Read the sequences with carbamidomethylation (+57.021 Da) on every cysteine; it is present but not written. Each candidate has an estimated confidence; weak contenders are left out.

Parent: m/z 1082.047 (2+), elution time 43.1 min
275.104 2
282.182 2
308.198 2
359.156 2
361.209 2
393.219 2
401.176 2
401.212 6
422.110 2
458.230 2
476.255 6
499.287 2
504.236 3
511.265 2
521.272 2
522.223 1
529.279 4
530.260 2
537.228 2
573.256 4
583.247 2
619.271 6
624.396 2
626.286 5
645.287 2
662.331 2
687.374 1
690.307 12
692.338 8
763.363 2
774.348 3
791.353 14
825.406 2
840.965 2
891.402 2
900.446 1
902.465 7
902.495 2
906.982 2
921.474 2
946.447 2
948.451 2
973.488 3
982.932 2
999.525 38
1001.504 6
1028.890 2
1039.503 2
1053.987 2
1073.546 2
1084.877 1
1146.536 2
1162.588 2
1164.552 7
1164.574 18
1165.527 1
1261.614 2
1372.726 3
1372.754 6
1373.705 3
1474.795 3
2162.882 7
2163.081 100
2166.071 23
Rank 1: AFN[Deamidated]GLDATPLYPPIYQPER
ID confidence: good
Competing matches: none
PTMs: deamidation on N3
Calculated mass: 2162.0684 Da
Share of listed intensity explained: 62%
Bond coverage: 10 of 18
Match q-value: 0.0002
Protein match: Glycosyltransferase (CCNA_01065, A0A0H3C5G2)
Interpreted peaks:
275.104 2 ?
282.182 2 ?
308.198 2 int(PPI)
359.156 2 ?
361.209 2 ?
393.219 2 ?
401.176 2 ?
401.212 6 y3+
422.110 2 ?
458.230 2 ?
476.255 6 ?
499.287 2 ?
504.236 3 b5+
511.265 2 y4-H2O+
521.272 2 ?
522.223 1 ?
529.279 4 y4+
530.260 2 ?
537.228 2 ?
573.256 4 ?
583.247 2 ?
619.271 6 b6+
624.396 2 ?
626.286 5 ?
645.287 2 ?
662.331 2 ?
687.374 1 ?
690.307 12 b7+
692.338 8 y5+
763.363 2 a8+
774.348 3 ?
791.353 14 b8+
825.406 2 ?
840.965 2 ?
891.402 2 ?
900.446 1 ?
902.465 7 y7+
902.495 2 ?
906.982 2 ?
921.474 2 ?
946.447 2 ?
948.451 2 ?
973.488 3 ?
982.932 2 ?
999.525 38 y8+
1001.504 6 b10+
1028.890 2 ?
1039.503 2 ?
1053.987 2 ?
1073.546 2 parent-NH3++
1084.877 1 ?
1146.536 2 b11-H2O+
1162.588 2 y9+
1164.552 7 b11+
1164.574 18 ?
1165.527 1 ?
1261.614 2 b12+
1372.726 3 y11+
1372.754 6 ?
1373.705 3 ?
1474.795 3 ?
2162.882 7 ?
2163.081 100 parent+
2166.071 23 ?

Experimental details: Species: Caulobacter vibrioides NA1000. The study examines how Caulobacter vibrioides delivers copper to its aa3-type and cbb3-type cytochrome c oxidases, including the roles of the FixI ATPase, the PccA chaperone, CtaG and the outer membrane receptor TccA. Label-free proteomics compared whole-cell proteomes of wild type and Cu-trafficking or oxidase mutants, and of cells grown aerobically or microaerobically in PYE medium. Recorded for this sample: strain: NA1000; material: whole cells. Peptides were generated by digestion with trypsin. What were the spectra measured on? timsTOF Pro.